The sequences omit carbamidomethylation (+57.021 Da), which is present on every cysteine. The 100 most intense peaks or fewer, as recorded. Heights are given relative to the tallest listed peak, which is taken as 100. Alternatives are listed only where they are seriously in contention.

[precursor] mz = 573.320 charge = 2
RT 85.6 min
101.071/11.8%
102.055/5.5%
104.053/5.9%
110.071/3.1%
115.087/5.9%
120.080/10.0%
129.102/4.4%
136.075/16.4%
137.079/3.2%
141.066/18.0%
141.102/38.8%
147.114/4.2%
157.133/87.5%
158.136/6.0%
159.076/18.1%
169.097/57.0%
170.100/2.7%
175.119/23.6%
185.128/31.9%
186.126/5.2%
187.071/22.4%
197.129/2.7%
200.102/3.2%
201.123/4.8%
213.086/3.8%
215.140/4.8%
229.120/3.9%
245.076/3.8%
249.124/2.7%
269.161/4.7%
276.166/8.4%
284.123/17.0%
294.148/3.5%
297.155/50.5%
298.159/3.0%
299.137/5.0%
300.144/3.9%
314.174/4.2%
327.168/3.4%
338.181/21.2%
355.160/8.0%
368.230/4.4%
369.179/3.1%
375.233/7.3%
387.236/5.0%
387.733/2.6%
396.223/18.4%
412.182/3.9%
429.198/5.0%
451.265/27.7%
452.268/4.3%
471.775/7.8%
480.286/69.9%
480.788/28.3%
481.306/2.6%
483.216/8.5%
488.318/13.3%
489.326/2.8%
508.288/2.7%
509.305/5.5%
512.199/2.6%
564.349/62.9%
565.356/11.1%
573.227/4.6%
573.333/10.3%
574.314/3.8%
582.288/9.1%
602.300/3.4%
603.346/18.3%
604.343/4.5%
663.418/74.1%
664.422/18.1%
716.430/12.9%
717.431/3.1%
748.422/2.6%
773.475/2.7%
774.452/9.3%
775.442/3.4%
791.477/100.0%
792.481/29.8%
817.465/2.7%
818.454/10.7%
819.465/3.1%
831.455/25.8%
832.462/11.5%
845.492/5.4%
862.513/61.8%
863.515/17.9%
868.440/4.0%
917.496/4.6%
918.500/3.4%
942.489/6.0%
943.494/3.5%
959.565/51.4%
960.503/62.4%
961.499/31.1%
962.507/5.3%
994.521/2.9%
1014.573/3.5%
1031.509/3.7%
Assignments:
m/z 175.119: y1 +R
m/z 338.181: y2 +Y
m/z 451.265: y3 +L
m/z 564.349: y4 +L
m/z 663.418: y5 +V
m/z 791.477: y6 +Q
m/z 862.513: y7 +A
m/z 959.565: y8 +P
m/z 480.286: y8++
m/z 187.071: b2 +AD
m/z 284.123: b3 +P
m/z 355.160: b4 +A
m/z 483.216: b5 +Q
m/z 582.288: b6 +V
m/z 774.452: y6-NH3
m/z 845.492: y7-NH3
m/z 471.775: y8-NH3++
m/z 159.076: a2
m/z 327.168: a4
m/z 141.102: internal PA-CO
m/z 169.097: internal PA
m/z 200.102: internal AQ
m/z 213.086: internal DP
m/z 297.155: internal PAQ
m/z 396.223: internal PAQV
m/z 412.182: internal DPAQ
m/z 509.305: internal PAQVL
m/z 101.071: immonium Q
m/z 136.075: immonium Y
m/z 137.079: immonium Y iso1
m/z 170.100: internal PA iso1
m/z 298.159: internal PAQ iso1
m/z 452.268: y3 iso1
m/z 480.788: y8++ iso1
m/z 565.356: y4 iso1
m/z 664.422: y5 iso1
m/z 792.481: y6 iso1
m/z 863.515: y7 iso1
Peptide: ADPAQVLLYR, confident
PTMs: none
Calculated mass: 1144.6241 Da
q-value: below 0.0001
Neutral mass: 1144.625 Da

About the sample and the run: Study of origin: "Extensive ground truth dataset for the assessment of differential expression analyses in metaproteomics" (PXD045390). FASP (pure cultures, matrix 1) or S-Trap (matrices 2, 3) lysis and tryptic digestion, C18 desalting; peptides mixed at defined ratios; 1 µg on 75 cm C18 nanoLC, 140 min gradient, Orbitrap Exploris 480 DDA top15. Enzymatic digestion was performed using trypsin. Data were collected with HCD fragmentation on Orbitrap Exploris 480.